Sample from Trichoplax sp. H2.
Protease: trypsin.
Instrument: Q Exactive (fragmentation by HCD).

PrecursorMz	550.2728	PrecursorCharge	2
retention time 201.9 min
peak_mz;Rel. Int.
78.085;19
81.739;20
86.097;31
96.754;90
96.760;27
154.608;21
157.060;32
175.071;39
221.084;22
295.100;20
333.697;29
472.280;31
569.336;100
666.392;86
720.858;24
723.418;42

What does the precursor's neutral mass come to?
It is 1098.531 Da, since (m/z − 1.00728) × 2 gives that value.

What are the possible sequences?
SSSDGPPPISR 99%

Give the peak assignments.
mz,ion
569.34,y5
666.39,y6
723.42,y7
175.07,b2
157.06,b2-H2O
86.10,imm. L/I
472.28,y4
333.70,y6(2+)